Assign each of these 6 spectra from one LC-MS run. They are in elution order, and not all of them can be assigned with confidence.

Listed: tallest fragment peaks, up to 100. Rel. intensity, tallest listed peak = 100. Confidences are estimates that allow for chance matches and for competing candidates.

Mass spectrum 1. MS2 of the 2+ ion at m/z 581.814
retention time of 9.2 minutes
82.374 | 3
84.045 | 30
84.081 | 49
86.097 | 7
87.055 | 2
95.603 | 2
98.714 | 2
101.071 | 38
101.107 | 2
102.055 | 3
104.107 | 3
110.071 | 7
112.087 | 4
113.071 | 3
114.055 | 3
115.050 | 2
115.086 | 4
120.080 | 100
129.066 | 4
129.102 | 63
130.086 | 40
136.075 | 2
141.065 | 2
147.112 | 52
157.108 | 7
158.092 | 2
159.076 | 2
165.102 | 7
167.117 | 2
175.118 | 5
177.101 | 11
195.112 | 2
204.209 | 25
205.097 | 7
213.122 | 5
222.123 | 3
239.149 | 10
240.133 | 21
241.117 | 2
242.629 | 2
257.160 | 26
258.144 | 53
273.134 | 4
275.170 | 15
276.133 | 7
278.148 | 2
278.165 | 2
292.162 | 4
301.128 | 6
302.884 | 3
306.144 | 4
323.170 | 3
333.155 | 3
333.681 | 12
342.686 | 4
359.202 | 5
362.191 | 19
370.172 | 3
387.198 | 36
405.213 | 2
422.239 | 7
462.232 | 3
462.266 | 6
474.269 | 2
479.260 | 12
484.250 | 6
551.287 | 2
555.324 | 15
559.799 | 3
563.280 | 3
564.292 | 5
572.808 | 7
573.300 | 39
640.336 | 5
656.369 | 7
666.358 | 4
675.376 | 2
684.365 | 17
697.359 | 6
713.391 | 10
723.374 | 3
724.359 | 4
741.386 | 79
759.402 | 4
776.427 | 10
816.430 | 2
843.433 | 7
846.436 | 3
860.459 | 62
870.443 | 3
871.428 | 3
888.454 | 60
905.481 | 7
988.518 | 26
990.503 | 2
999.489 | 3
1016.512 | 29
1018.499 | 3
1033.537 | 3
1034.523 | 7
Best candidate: RTEPVTGFQK
Confidence: 99%
Matched peaks: 147.112 -> y1, 275.170 -> y2, 422.239 -> y3, 479.260 -> y4, 776.427 -> y7, 387.198 -> b3, 484.250 -> b4, 292.162 -> b5²⁺, 684.365 -> b6, 342.686 -> b6²⁺, 741.386 -> b7, 888.454 -> b8, 1016.512 -> b9, 129.102 -> y1-H2O, 130.086 -> y1-NH3, 257.160 -> y2-H2O, 258.144 -> y2-NH3, 405.213 -> y3-NH3, 462.232 -> y4-NH3, 563.280 -> y5-NH3, 759.402 -> y7-NH3, 370.172 -> b3-NH3, 666.358 -> b6-H2O, 333.681 -> b6-H2O²⁺, 723.374 -> b7-H2O, 724.359 -> b7-NH3, 362.191 -> b7-H2O²⁺, 870.443 -> b8-H2O, 871.428 -> b8-NH3, 999.489 -> b9-NH3, 359.202 -> a3, 656.369 -> a6, 713.391 -> a7, 860.459 -> a8, 988.518 -> a9, 572.808 -> p-H2O²⁺, 573.300 -> p-NH3²⁺, 141.065 -> int. TG-H2O, 159.076 -> int. TG, 177.101 -> int. GF-CO, 205.097 -> int. GF, 276.133 -> int. FQ, 306.144 -> int. TGF, 333.155 -> int. GFQ, 84.045 -> imm. E-H2O, 84.081 -> imm. K-NH3, 101.071 -> imm. Q, 101.107 -> imm. K, 102.055 -> imm. E, 112.087 -> imm. R-NH3, 120.080 -> imm. F

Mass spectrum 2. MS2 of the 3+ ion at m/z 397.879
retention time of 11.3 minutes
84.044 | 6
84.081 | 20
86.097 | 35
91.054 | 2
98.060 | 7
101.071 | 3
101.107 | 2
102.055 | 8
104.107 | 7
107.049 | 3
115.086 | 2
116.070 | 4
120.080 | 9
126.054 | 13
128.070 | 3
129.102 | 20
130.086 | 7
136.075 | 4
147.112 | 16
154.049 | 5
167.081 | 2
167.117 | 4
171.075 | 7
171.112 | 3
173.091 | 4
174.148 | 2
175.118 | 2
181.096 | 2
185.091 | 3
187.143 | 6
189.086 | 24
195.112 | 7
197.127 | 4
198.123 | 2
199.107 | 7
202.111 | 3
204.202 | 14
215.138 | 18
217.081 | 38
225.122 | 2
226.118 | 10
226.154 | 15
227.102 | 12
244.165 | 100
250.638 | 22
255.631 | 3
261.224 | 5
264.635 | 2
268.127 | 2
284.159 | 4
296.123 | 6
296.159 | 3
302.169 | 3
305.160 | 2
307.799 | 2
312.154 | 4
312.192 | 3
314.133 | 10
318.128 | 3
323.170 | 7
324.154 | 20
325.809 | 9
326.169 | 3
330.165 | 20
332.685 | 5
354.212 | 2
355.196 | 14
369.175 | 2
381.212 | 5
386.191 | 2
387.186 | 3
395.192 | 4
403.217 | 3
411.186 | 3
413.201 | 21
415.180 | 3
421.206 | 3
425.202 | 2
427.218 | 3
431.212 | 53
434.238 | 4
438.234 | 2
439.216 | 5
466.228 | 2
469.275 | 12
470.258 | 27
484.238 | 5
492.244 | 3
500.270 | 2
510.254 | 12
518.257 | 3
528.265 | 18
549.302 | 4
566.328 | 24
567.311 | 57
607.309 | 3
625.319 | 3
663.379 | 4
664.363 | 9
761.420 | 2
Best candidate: SEITPPPPQ[Deamidated]PK
Confidence: 80%
Matched peaks: 147.112 -> y1, 244.165 -> y2, 470.258 -> y4, 567.311 -> y5, 284.159 -> y5²⁺, 664.363 -> y6, 332.685 -> y6²⁺, 761.420 -> y7, 381.212 -> y7²⁺, 217.081 -> b2, 330.165 -> b3, 431.212 -> b4, 528.265 -> b5, 625.319 -> b6, 129.102 -> y1-H2O, 130.086 -> y1-NH3, 226.154 -> y2-H2O, 355.196 -> y3-H2O, 312.154 -> b3-H2O, 413.201 -> b4-H2O, 510.254 -> b5-H2O, 607.309 -> b6-H2O, 189.086 -> a2, 302.169 -> a3, 403.217 -> a4, 500.270 -> a5, 167.117 -> int. PP-CO, 171.112 -> int. TP-CO, 181.096 -> int. TP-H2O, 187.143 -> int. IT-CO, 195.112 -> int. PP, 197.127 -> int. IT-H2O, 199.107 -> int. TP, 215.138 -> int. IT, 227.102 -> int. PQ[Deamidated], 296.159 -> int. TPP, 312.192 -> int. ITP, 324.154 -> int. PPQ[Deamidated], 421.206 -> int. PPPQ[Deamidated], 518.257 -> int. PPPPQ[Deamidated], 84.044 -> imm. E-H2O, 84.081 -> imm. K-NH3, 86.097 -> imm. L/I, 101.107 -> imm. K, 102.055 -> imm. E

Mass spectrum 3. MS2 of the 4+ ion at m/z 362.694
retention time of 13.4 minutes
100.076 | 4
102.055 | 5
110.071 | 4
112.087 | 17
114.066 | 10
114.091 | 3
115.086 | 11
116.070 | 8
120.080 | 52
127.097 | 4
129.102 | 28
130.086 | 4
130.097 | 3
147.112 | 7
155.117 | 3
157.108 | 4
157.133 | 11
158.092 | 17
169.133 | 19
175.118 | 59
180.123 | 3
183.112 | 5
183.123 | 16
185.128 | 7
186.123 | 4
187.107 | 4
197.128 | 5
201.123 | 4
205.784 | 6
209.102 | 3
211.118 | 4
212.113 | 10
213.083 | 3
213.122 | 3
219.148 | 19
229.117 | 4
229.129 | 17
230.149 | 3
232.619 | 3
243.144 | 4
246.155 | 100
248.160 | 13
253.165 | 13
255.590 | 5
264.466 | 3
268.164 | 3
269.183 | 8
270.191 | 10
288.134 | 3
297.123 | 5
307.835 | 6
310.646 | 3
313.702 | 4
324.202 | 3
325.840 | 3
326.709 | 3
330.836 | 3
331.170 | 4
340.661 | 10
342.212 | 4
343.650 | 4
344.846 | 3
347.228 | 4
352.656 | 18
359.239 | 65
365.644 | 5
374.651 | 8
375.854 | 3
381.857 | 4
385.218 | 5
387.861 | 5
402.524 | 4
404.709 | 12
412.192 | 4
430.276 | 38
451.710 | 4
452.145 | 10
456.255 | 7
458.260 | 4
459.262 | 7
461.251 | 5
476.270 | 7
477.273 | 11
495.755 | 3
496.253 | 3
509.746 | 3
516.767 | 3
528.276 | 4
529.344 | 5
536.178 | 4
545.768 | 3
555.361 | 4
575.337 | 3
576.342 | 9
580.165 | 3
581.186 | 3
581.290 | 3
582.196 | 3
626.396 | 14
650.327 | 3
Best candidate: LREELKPVALAR + an iron(III) ion in place of three protons (+52.911 Da) (site open)
Confidence: 90%
Matched peaks: 175.118 -> y1, 246.155 -> y2, 359.239 -> y3, 180.123 -> y3²⁺, 430.276 -> y4, 529.344 -> y5, 626.396 -> y6, 313.702 -> y6²⁺, 270.191 -> b2, 452.145 -> b3, 581.186 -> b4, 509.746 -> b8²⁺, 157.108 -> y1-H2O, 158.092 -> y1-NH3, 229.129 -> y2-NH3, 342.212 -> y3-NH3, 253.165 -> b2-NH3, 268.164 -> int. PVA, 102.055 -> imm. E, 112.087 -> imm. R-NH3

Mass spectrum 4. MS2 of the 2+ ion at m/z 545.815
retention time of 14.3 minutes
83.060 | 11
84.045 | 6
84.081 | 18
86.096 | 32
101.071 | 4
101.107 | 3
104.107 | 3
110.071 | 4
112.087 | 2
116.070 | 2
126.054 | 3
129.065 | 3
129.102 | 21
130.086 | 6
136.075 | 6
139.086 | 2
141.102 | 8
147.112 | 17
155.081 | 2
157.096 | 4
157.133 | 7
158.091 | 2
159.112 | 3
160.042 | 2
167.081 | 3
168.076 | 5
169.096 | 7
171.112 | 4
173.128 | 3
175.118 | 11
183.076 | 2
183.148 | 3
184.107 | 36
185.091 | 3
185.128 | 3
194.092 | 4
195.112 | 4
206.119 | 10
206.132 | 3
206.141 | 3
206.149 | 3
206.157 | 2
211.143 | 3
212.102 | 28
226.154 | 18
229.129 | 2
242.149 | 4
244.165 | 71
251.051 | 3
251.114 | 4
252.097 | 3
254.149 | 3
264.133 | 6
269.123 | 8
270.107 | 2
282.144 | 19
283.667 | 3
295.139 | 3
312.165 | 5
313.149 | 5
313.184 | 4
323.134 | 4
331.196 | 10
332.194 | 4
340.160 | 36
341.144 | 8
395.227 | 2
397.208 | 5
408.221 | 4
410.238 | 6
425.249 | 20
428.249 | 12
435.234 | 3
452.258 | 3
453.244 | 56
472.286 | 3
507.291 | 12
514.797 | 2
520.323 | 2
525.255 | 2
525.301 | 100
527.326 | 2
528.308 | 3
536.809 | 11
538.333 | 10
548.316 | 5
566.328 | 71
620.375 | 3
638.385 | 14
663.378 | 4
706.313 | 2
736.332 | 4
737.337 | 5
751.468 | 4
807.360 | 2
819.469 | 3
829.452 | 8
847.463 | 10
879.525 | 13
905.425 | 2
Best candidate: QT[Dehydrated]GAILPPSPK
Confidence: 90%
Matched peaks: 147.112 -> y1, 244.165 -> y2, 331.196 -> y3, 428.249 -> y4, 525.301 -> y5, 638.385 -> y6, 751.468 -> y7, 879.525 -> y9, 212.102 -> b2, 269.123 -> b3, 340.160 -> b4, 453.244 -> b5, 566.328 -> b6, 663.378 -> b7, 847.463 -> b9, 129.102 -> y1-H2O, 130.086 -> y1-NH3, 226.154 -> y2-H2O, 313.184 -> y3-H2O, 410.238 -> y4-H2O, 507.291 -> y5-H2O, 254.149 -> y5-H2O²⁺, 620.375 -> y6-H2O, 194.092 -> b2-H2O, 251.114 -> b3-H2O, 252.097 -> b3-NH3, 323.134 -> b4-NH3, 435.234 -> b5-H2O, 548.316 -> b6-H2O, 829.452 -> b9-H2O, 101.071 -> a1, 184.107 -> a2, 312.165 -> a4, 425.249 -> a5, 538.333 -> a6, 819.469 -> a9, 536.809 -> p-H2O²⁺, 129.065 -> int. GA, 157.096 -> int. PS-CO, 157.133 -> int. AI-CO, 167.081 -> int. PS-H2O, 183.148 -> int. LP-CO, 185.091 -> int. PS, 185.128 -> int. AI, 195.112 -> int. PP, 211.143 -> int. LP, 242.149 -> int. GAI, 264.133 -> int. PPS-H2O, 282.144 -> int. PPS, 395.227 -> int. LPPS, 84.045 -> imm. Q-NH3, 84.081 -> imm. K-NH3, 86.096 -> imm. L/I, 101.107 -> imm. K

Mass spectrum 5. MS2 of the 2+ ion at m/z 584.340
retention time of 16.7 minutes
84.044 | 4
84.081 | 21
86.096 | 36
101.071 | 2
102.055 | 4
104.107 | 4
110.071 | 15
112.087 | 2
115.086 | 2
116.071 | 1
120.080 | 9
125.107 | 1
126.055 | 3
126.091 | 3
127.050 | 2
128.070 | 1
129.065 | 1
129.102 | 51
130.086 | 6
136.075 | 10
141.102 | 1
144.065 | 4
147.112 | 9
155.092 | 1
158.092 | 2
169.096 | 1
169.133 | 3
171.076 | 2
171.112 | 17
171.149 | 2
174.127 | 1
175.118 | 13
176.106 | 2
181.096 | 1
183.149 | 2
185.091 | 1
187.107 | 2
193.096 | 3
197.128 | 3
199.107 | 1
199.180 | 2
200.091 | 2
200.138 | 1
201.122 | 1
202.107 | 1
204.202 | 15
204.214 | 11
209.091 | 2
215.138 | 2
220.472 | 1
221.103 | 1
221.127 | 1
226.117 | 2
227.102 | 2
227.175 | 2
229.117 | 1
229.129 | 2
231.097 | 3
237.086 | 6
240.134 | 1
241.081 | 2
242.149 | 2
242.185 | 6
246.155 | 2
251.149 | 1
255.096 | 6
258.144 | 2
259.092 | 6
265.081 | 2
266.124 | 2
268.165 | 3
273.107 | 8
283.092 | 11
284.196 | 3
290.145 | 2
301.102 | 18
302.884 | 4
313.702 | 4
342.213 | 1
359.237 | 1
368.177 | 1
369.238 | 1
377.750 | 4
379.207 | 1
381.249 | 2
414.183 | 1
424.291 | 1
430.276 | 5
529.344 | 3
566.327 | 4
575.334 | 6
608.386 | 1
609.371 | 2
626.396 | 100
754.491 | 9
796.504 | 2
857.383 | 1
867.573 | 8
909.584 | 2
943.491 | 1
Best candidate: [Acetyl]-EELKPVALAR
Confidence: 85%
Matched peaks: 175.118 -> y1, 246.155 -> y2, 359.237 -> y3, 430.276 -> y4, 529.344 -> y5, 626.396 -> y6, 313.702 -> y6²⁺, 754.491 -> y7, 377.750 -> y7²⁺, 867.573 -> y8, 301.102 -> b2, 414.183 -> b3, 158.092 -> y1-NH3, 229.129 -> y2-NH3, 342.213 -> y3-NH3, 609.371 -> y6-NH3, 369.238 -> y7-NH3²⁺, 283.092 -> b2-H2O, 144.065 -> a1, 273.107 -> a2, 575.334 -> p-H2O²⁺, 169.133 -> int. PV-CO, 171.112 -> int. VA, 197.128 -> int. PV, 242.185 -> int. LK, 268.165 -> int. PVA, 284.196 -> int. VAL, 381.249 -> int. PVAL, 84.044 -> imm. E-H2O, 84.081 -> imm. K-NH3, 86.096 -> imm. L/I, 102.055 -> imm. E, 112.087 -> imm. R-NH3

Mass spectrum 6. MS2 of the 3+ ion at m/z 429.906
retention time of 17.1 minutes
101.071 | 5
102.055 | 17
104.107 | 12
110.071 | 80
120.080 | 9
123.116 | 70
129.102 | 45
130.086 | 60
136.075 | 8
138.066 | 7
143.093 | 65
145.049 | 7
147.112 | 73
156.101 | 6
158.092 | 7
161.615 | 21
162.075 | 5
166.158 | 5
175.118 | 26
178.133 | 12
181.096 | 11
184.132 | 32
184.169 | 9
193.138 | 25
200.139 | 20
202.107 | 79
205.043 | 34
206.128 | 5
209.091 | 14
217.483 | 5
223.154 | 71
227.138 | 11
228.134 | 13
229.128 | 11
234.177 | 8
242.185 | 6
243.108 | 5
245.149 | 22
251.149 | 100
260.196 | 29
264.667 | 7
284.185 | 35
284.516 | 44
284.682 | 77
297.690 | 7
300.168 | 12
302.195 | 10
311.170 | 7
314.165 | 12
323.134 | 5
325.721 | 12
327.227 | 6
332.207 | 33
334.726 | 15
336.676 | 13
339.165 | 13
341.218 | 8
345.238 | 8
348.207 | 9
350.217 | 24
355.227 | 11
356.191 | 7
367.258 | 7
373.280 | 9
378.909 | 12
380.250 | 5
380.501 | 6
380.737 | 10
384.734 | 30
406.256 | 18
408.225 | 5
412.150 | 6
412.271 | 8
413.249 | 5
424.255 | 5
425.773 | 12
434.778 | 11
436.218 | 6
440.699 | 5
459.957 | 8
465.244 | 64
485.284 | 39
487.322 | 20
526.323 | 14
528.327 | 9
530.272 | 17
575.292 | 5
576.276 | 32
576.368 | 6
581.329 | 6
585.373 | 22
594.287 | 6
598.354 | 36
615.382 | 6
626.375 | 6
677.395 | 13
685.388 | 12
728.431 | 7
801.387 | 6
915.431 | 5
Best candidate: HLVDE[Dehydrated]PQNLIK
Confidence: 55%
Matched peaks: 147.112 -> y1, 260.196 -> y2, 373.280 -> y3, 487.322 -> y4, 615.382 -> y5, 251.149 -> b2, 350.217 -> b3, 465.244 -> b4, 576.276 -> b5, 801.387 -> b7, 915.431 -> b8, 129.102 -> y1-H2O, 130.086 -> y1-NH3, 242.185 -> y2-H2O, 598.354 -> y5-NH3, 348.207 -> y6-NH3²⁺, 332.207 -> b3-H2O, 223.154 -> a2, 341.218 -> int. NLI, 356.191 -> int. QNL, 101.071 -> imm. Q, 110.071 -> imm. H

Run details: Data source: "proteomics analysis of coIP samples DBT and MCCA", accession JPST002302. Organism: Mus musculus. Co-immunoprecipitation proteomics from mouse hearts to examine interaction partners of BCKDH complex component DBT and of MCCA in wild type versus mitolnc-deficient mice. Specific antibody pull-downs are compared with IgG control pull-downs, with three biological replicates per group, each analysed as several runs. Recorded for this sample: genotype: wild type; treatment: anti-DBT antibody pull-down. Proteins were digested with trypsin. Which instrument and fragmentation? Q Exactive and HCD.